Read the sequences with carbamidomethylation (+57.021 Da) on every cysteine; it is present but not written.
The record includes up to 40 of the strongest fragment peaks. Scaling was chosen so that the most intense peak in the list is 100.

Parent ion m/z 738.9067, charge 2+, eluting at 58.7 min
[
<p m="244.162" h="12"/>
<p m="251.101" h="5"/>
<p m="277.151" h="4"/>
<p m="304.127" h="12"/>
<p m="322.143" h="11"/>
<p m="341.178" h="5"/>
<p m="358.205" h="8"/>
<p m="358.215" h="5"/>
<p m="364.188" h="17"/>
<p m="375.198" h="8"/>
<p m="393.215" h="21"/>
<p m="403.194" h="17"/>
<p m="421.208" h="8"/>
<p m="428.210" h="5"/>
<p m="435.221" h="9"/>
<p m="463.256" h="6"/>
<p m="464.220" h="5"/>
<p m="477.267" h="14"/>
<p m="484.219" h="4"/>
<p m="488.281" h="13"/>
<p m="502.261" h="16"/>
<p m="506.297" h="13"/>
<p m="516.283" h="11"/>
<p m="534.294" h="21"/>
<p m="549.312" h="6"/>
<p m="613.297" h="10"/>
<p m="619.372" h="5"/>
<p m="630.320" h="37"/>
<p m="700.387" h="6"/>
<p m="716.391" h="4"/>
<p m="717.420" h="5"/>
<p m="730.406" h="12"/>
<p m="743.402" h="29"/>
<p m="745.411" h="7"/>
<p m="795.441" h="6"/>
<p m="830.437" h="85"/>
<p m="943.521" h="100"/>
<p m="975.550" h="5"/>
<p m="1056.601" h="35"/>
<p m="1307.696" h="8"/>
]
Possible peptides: {"VASYILSLQGSNPK": "very strong, 99%"}
Modified residues: none
Formula: C66H109N17O21
Bonds covered: 8 of 13
Neutral mass: 1475.799 Da
Peak identities: 244.162 is y2+ | 358.205 is y3+ | 502.261 is y5+ | 630.320 is y6+ | 743.402 is y7+ | 830.437 is y8+ | 943.521 is y9+ | 1056.601 is y10+ | 421.208 is b4+ | 534.294 is b5+ | 975.550 is b9+ | 341.178 is y3-NH3+ | 428.210 is y4-NH3+ | 613.297 is y6-NH3+ | 463.256 is y9-H2O++ | 403.194 is b4-H2O+ | 516.283 is b5-H2O+ | 716.391 is b7-H2O+ | 393.215 is a4+ | 506.297 is a5+ | 251.101 is internal SY | 364.188 is internal SYI | 435.221 is internal ASYI | 477.267 is internal SYIL

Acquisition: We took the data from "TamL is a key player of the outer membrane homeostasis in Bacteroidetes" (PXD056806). The origin of the sample is Flavobacterium johnsoniae. The sample: medium: CYE medium. Digest: trypsin. These spectra were measured on timsTOF Pro.